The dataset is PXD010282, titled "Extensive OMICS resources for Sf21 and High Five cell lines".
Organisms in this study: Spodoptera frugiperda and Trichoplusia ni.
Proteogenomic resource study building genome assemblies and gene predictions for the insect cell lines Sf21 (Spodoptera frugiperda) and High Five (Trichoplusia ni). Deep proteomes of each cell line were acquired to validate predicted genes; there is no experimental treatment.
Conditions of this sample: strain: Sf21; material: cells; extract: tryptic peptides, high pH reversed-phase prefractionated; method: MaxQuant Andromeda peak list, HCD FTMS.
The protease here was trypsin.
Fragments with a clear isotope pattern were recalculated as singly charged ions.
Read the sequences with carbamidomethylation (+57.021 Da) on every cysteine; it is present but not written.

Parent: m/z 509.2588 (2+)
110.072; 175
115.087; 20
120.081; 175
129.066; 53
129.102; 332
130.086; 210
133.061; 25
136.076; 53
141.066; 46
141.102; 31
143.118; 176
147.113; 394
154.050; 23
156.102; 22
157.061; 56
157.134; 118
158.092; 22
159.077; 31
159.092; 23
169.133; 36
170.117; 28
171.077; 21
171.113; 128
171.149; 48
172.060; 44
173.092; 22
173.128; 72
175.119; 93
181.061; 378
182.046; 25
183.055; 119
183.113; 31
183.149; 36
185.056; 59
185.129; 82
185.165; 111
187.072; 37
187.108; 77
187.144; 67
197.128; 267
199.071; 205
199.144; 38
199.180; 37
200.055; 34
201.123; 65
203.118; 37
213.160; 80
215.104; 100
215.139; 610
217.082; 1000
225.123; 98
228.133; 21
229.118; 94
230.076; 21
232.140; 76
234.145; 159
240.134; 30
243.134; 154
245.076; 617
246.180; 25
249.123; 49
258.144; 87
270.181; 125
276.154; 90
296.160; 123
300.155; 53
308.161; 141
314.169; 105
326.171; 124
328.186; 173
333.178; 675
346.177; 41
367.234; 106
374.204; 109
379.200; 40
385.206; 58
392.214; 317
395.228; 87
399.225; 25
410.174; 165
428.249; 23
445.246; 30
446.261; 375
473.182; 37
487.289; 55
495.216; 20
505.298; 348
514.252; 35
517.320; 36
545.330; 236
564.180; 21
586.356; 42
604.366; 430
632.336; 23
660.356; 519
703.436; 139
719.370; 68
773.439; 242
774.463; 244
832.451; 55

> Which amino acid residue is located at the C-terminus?
Lysine, written K.

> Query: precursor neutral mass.
It is 1016.503 Da, since (m/z − 1.00728) × 2 gives that value.

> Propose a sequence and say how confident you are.
DEIDVIGEK [99%]

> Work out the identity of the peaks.
y1 +K at 147.113, y2 +E at 276.154, y3 +G at 333.178, y4 +I at 446.261, y5 +V at 545.330, y6 +D at 660.356, y7 +I at 773.439, b2 +DE at 245.076, y1-H2O at 129.102, y1-NH3 at 130.086, y2-H2O at 258.144, y4-H2O at 428.249, a2 at 217.082, internal VIG at 270.181, internal IGE at 300.155, internal IDV at 328.186, internal DVIG at 385.206, internal VIGE at 399.225

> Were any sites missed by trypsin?
Zero.